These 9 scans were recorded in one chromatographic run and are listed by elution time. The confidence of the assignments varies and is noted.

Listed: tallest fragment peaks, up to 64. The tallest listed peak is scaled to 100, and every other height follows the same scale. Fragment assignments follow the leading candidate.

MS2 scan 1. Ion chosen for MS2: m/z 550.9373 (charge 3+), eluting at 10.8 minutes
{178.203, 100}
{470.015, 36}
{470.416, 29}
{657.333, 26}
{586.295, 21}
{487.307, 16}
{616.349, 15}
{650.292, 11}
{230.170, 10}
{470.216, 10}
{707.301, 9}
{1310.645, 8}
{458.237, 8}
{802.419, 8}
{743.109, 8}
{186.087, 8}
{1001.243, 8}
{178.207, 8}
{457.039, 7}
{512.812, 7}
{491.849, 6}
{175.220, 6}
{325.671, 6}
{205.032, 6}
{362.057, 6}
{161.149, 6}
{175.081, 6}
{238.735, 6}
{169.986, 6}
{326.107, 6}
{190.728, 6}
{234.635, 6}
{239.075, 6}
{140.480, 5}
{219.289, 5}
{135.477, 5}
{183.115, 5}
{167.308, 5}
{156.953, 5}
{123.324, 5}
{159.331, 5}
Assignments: 230.17 -> tag ion; 458.24 -> y4-CH4SO; 487.31 -> b2; 586.30 -> y6-CH4SO; 616.35 -> b3; 650.29 -> y6; 657.33 -> y7-CH4SO; 802.42 -> b5
Putative peptide: K[TMT6plex]EEEGQAGAAEM[Oxidation]R 65%

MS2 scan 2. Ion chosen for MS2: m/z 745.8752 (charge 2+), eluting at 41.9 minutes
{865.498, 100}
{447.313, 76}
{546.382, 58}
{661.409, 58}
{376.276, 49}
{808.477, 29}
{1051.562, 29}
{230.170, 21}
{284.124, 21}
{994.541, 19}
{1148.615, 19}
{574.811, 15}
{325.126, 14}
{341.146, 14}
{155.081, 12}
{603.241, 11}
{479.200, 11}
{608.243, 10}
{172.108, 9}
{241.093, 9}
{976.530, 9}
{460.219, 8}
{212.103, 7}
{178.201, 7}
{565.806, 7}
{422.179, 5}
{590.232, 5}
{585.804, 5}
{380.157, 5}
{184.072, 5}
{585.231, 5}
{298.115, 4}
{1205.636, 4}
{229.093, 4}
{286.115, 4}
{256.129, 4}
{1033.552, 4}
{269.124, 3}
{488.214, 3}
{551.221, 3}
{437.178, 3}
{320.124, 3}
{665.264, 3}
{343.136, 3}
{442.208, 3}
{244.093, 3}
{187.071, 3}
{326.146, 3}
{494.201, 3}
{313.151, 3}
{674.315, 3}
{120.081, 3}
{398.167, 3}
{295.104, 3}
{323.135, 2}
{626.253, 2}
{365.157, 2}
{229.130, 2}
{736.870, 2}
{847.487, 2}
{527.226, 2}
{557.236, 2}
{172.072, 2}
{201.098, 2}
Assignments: 120.08 -> imm(F); 155.08 -> internal-GP; 172.07 -> b3; 187.07 -> internal-GE; 201.10 -> a4; 212.10 -> internal-GGP; 229.09 -> b4; 230.17 -> tag ion; 244.09 -> internal-GEG; 269.12 -> internal-GGGP; 284.12 -> internal-PGE; 286.12 -> b5; 320.12 -> internal-GFD; 325.13 -> b6-H2O; 341.15 -> internal-GPGE; 343.14 -> b6; 376.28 -> y1; 422.18 -> b7-H2O; 447.31 -> y2; 479.20 -> b8-H2O; 488.21 -> internal-PGEGF; 546.38 -> y3; 565.81 -> y9-H2O++; 574.81 -> y9++; 603.24 -> internal-PGEGFD; 608.24 -> b9-H2O; 626.25 -> b9; 661.41 -> y4; 665.26 -> b10-H2O; 736.87 -> precursor-H2O++; 808.48 -> y5; 847.49 -> y6-H2O; 865.50 -> y6; 976.53 -> y7-H2O; 994.54 -> y7; 1033.55 -> y8-H2O; 1051.56 -> y8; 1148.62 -> y9; 1205.64 -> y10
Putative peptide: GGGGGGPGEGFDVAK[TMT6plex] 99%

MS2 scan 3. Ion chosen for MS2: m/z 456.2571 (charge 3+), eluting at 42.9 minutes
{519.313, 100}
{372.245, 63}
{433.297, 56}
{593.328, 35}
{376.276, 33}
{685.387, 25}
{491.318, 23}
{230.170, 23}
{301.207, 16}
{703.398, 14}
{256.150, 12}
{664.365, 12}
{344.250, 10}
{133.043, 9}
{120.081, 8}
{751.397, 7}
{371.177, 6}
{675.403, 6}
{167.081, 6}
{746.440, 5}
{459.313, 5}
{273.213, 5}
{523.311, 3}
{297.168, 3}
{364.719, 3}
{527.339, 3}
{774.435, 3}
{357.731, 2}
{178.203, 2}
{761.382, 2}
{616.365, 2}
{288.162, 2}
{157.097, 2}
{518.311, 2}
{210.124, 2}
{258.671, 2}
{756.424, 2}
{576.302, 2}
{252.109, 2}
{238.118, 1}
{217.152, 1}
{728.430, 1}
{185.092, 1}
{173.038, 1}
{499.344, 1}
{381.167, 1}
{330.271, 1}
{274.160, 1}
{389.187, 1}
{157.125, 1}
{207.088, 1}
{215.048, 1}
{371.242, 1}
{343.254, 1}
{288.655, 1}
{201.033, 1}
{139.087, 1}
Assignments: 120.08 -> imm(F); 133.04 -> imm(C(cam)); 157.10 -> internal-PS-CO; 167.08 -> internal-PS-H2O; 185.09 -> internal-PS; 217.15 -> y2++; 230.17 -> tag ion; 273.21 -> a1; 288.66 -> y3-NH3++; 297.17 -> y3++; 301.21 -> b1; 344.25 -> a2; 372.25 -> b2; 376.28 -> y1; 433.30 -> y2; 491.32 -> a3; 519.31 -> b3; 576.30 -> y3-NH3; 593.33 -> y3; 616.37 -> b4; 664.37 -> y4; 675.40 -> a5; 685.39 -> b5-H2O; 703.40 -> b5; 746.44 -> a6; 751.40 -> y5; 756.42 -> b6-H2O; 774.44 -> b6
Putative peptide: [TMT6plex]-AAFPSAC[Carbamidomethyl]GK[TMT6plex] 99%

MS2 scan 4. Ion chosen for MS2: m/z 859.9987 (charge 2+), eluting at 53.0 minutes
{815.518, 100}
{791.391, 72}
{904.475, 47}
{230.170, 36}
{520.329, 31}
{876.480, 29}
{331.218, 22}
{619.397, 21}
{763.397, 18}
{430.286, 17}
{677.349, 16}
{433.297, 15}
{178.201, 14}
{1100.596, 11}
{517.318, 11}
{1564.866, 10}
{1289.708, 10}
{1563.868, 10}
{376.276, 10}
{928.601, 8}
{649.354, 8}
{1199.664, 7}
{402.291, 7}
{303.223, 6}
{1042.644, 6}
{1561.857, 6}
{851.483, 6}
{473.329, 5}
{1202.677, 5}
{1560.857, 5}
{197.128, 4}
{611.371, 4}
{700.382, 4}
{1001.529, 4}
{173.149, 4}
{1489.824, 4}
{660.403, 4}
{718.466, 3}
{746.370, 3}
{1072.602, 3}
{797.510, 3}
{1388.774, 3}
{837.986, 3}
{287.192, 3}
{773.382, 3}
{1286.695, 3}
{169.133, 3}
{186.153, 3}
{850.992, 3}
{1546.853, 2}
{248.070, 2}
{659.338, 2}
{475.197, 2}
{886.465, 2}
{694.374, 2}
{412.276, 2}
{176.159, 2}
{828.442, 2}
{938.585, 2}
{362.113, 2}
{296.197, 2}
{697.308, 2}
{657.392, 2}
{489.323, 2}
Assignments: 169.13 -> internal-PV-CO; 197.13 -> internal-PV; 230.17 -> tag ion; 248.07 -> internal-SC[Carbamidomethyl]; 296.20 -> internal-PVV; 303.22 -> a1; 331.22 -> b1; 362.11 -> internal-SC[Carbamidomethyl]N; 376.28 -> y1; 402.29 -> a2; 412.28 -> b2-H2O; 430.29 -> b2; 433.30 -> y2; 475.20 -> internal-SC[Carbamidomethyl]NI; 489.32 -> a3; 517.32 -> b3; 520.33 -> y3; 619.40 -> y4; 649.35 -> a4; 659.34 -> b4-H2O; 677.35 -> b4; 718.47 -> y5; 763.40 -> a5; 773.38 -> b5-H2O; 791.39 -> b5; 797.51 -> y6-H2O; 815.52 -> y6; 850.99 -> precursor-H2O++; 851.48 -> precursor-NH3++; 876.48 -> a6; 886.47 -> b6-H2O; 904.48 -> b6; 928.60 -> y7; 1001.53 -> b7; 1042.64 -> y8; 1072.60 -> a8; 1100.60 -> b8; 1199.66 -> b9; 1202.68 -> y9; 1286.70 -> b10; 1289.71 -> y10; 1388.77 -> y11
Putative peptide: [TMT6plex]-TVSC[Carbamidomethyl]NIPVVSGK[TMT6plex] 99%

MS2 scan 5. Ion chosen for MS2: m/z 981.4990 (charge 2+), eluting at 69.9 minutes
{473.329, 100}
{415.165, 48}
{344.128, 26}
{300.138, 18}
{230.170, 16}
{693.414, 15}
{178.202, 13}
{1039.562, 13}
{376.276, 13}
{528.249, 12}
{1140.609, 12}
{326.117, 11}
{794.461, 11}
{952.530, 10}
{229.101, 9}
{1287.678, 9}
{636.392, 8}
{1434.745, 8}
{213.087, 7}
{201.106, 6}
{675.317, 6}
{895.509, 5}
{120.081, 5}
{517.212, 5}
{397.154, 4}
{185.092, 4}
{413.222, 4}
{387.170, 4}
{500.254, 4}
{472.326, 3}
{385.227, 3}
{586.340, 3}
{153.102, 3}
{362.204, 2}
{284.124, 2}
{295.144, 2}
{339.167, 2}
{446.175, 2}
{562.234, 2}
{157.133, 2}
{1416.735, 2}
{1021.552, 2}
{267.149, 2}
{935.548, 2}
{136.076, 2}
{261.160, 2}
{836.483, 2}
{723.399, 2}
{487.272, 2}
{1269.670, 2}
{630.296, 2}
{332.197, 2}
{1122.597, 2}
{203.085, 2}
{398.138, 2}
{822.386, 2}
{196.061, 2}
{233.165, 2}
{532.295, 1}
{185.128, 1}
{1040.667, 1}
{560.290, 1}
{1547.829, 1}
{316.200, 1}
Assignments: 120.08 -> imm(F); 136.08 -> imm(Y); 157.13 -> internal-AI-CO; 185.09 -> a2; 185.13 -> internal-AI; 201.11 -> internal-PM-CO; 203.09 -> internal-MA; 213.09 -> b2; 229.10 -> internal-PM; 230.17 -> tag ion; 233.17 -> internal-IF-CO; 261.16 -> internal-IF; 267.15 -> internal-FF-CO; 295.14 -> internal-FF; 300.14 -> internal-PMA; 326.12 -> b3-H2O; 332.20 -> internal-AIF; 344.13 -> b3; 376.28 -> y1; 387.17 -> a4; 397.15 -> b4-H2O; 413.22 -> internal-PMAI; 415.17 -> b4; 473.33 -> y2; 500.25 -> a5; 528.25 -> b5; 560.29 -> internal-PMAIF; 636.39 -> y3; 675.32 -> b6; 693.41 -> y4; 794.46 -> y5; 822.39 -> b7; 895.51 -> y6; 952.53 -> y7; 1021.55 -> y8-H2O; 1039.56 -> y8; 1122.60 -> y9-H2O; 1140.61 -> y9; 1269.67 -> y10-H2O; 1287.68 -> y10; 1416.74 -> y11-H2O; 1434.75 -> y11; 1547.83 -> y12
Putative peptide: DPMAIFFTSGTTGYPK[TMT6plex] 99%

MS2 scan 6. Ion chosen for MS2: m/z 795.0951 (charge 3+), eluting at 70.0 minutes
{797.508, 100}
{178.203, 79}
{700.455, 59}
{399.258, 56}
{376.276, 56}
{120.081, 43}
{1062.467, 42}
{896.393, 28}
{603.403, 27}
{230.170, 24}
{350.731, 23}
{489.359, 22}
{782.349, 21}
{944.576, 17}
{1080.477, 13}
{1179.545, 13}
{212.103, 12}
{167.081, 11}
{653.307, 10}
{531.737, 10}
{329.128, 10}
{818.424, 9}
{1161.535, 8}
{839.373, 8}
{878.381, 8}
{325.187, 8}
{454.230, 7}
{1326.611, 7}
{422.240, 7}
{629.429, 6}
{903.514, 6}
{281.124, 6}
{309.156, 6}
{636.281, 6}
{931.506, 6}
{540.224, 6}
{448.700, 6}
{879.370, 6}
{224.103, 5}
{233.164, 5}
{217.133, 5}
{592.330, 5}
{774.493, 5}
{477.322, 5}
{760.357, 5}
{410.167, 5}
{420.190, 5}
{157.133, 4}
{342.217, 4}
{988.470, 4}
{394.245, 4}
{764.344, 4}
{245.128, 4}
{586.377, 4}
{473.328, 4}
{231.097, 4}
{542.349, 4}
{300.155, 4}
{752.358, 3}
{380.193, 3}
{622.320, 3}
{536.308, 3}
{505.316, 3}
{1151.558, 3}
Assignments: 120.08 -> imm(F); 212.10 -> internal-PN; 217.13 -> internal-FP-CO; 230.17 -> tag ion; 245.13 -> internal-FP; 300.16 -> internal-LEG; 309.16 -> internal-PPN; 325.19 -> internal-PNL; 329.13 -> b3; 342.22 -> y4-NH3++; 350.73 -> y4++; 376.28 -> y1; 380.19 -> internal-PAPN; 399.26 -> y5++; 422.24 -> internal-PPNI; 454.23 -> internal-PNLE; 489.36 -> y2; 540.22 -> b5; 586.38 -> y3-NH3; 603.40 -> y3; 622.32 -> internal-PAPNLE; 636.28 -> b6-NH3; 653.31 -> b6; 700.46 -> y4; 764.34 -> b7-H2O; 782.35 -> b7; 797.51 -> y5; 839.37 -> b8; 878.38 -> b9-H2O; 879.37 -> b9-NH3; 896.39 -> b9; 944.58 -> y6; 1062.47 -> b11-H2O; 1080.48 -> b11; 1151.56 -> a12; 1161.54 -> b12-H2O; 1179.55 -> b12; 1326.61 -> b13
Putative peptide: C[Carbamidomethyl]PAPNLEGGPSVFIFPPNIK[TMT6plex] 99%

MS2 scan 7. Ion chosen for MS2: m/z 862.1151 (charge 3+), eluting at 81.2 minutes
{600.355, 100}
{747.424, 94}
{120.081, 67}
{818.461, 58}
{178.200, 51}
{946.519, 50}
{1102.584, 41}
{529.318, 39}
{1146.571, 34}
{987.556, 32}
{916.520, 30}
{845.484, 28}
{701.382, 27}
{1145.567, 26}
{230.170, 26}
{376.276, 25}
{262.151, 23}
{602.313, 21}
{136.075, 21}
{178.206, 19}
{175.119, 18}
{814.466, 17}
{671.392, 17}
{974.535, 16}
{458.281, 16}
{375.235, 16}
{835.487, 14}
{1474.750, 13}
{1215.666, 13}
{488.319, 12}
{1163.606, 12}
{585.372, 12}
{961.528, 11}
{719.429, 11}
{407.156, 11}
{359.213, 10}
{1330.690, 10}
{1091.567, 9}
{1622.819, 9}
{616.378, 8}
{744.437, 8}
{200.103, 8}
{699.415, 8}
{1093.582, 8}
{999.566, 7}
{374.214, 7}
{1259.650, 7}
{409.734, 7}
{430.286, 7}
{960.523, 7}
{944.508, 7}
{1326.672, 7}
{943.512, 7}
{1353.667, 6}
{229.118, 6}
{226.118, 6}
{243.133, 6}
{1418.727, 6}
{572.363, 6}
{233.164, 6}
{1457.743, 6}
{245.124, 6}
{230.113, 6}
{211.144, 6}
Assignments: 120.08 -> imm(F); 136.08 -> imm(Y); 175.12 -> y1; 230.17 -> tag ion; 245.12 -> y2-NH3; 262.15 -> y2; 375.24 -> y3; 488.32 -> y4; 585.37 -> y5; 602.31 -> b3; 699.42 -> y6; 701.38 -> b4; 814.47 -> b5; 943.51 -> b6; 944.51 -> b6 iso1; 960.52 -> y8; 961.53 -> y8 iso1; 1091.57 -> y9; 1145.57 -> b8; 1146.57 -> b8 iso1; 1474.75 -> b11-H2O
Putative peptide: [TMT6plex]-GWEVLESDLYAMNFNPIISR isolated at M+1 90%

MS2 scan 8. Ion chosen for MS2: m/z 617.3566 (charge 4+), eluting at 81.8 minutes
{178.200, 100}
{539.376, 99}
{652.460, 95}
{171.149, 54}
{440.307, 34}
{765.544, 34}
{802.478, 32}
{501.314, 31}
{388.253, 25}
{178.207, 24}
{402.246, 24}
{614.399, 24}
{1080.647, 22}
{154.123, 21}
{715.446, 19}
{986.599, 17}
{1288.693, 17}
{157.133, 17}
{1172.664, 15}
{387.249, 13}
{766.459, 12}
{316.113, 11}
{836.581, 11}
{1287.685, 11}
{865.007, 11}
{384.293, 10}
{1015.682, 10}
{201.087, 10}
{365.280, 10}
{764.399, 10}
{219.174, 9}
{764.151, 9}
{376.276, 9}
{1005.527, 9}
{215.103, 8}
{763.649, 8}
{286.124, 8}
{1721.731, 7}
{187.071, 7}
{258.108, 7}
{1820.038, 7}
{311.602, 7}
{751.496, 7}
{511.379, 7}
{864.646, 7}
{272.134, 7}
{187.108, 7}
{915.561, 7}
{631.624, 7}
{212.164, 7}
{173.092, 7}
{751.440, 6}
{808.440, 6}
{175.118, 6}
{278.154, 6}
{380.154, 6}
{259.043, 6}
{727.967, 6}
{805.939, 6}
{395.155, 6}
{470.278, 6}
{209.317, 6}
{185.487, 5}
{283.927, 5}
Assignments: 173.09 -> internal-AE-CO; 175.12 -> y1; 187.07 -> internal-GE; 187.11 -> internal-DV-CO; 201.09 -> internal-AE; 215.10 -> internal-DV; 258.11 -> internal-GEA; 272.13 -> y2-NH3; 316.11 -> internal-AED; 402.25 -> y3; 440.31 -> b2; 501.31 -> y4; 511.38 -> a3; 539.38 -> b3; 614.40 -> y5; 652.46 -> b4; 715.45 -> y6; 765.54 -> b5; 802.48 -> y7; 836.58 -> b6; 915.56 -> y8; 986.60 -> y9; 1080.65 -> b8; 1172.66 -> y11; 1287.69 -> y12; 1288.69 -> y12 iso1
Putative peptide: [TMT6plex]-PLVIIAEDVDGEALSTLVLNR 99%

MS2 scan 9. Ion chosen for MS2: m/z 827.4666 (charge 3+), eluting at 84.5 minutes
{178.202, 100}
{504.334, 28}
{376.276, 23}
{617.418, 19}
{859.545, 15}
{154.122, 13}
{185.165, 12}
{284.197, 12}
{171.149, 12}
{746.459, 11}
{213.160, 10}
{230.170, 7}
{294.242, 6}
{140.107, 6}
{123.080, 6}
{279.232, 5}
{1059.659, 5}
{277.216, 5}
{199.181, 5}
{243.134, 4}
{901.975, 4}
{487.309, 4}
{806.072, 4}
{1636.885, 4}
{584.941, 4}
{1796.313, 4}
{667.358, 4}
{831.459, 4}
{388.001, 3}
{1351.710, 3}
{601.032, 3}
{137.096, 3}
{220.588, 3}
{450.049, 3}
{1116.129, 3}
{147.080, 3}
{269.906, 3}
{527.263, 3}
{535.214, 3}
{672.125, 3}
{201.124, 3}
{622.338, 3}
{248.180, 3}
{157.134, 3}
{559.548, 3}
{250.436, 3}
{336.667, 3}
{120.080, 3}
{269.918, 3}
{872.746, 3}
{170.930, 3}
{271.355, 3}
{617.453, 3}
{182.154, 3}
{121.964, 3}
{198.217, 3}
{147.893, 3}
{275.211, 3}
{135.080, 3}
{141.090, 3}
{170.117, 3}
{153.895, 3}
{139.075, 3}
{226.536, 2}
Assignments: 120.08 -> imm(F); 185.17 -> a2; 213.16 -> b2; 230.17 -> tag ion; 284.20 -> b3; 376.28 -> y1; 487.31 -> y2-NH3; 504.33 -> y2; 617.42 -> y3; 746.46 -> y4; 831.46 -> b8; 859.55 -> y5; 1059.66 -> y7
Putative peptide: VIAVYDLGGGTFDISILEIQK[TMT6plex] 90%

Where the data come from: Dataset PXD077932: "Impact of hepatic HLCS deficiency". Sampled organism(s): Mus musculus. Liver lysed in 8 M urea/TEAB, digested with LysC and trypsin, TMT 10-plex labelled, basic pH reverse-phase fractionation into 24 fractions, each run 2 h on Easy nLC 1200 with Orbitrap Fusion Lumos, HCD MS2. The sample: run type: fraction series; material: liver; genotype: Hlcs floxed; time: 24 h fasted; tmt mix: eGFP-injected control and iCre-injected Hlcs liver knockout; fraction: 8. The digest was prepared with trypsin. Mass spectrometer Orbitrap Fusion Lumos, fragmentation HCD.